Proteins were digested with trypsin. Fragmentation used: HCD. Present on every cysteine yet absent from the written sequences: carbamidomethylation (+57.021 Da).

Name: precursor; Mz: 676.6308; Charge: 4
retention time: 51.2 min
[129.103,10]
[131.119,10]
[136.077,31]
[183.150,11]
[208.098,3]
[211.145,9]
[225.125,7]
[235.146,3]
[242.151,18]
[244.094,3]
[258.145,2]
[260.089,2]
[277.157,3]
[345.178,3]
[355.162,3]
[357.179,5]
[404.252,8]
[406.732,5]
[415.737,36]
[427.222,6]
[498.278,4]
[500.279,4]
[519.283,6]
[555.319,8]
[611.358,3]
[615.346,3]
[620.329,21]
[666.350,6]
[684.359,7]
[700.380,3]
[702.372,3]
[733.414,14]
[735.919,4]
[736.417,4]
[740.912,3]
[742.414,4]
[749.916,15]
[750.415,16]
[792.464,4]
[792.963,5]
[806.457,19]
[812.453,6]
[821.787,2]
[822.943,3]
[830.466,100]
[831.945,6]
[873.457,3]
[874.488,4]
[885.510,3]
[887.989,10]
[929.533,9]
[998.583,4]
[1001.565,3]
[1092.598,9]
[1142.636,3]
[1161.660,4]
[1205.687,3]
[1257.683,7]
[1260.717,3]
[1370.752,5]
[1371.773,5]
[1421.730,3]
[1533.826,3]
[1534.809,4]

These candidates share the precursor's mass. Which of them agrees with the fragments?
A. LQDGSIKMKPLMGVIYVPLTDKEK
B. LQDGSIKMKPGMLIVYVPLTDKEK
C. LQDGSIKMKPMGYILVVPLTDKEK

Option: A; peptide: LQDGSIKMKPLMGVIYVPLTDKEK. Matched b and y ions stand at 19 for A, 16 for B and 13 for C.

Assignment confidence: 99%
Ion assignments:
  129.103 y1-H2O
  136.077 Imm-Y
  183.150 internal PL-CO
  211.145 internal PL
  225.125 b2-NH3
  242.151 b2
  244.094 internal QD
  258.145 y2-H2O
  260.089 internal DGS
  277.157 internal IY
  345.178 internal TDK
  357.179 b3
  404.252 y3
  406.732 y7-H2O++
  415.737 y7++
  427.222 internal PLTD
  498.278 y13+++
  500.279 b14+++
  519.283 y4
  555.319 internal PLTDK
  620.329 y5
  684.359 internal PLTDKE
  700.380 b13++
  733.414 y6
  740.912 b14-H2O++
  742.414 b7
  749.916 b14++
  750.415 b14++ isotope
  806.457 b15++
  812.453 y7-H2O
  830.466 y7
  873.457 b8
  887.989 b16++
  929.533 y8
  1092.598 y9
  1205.687 y10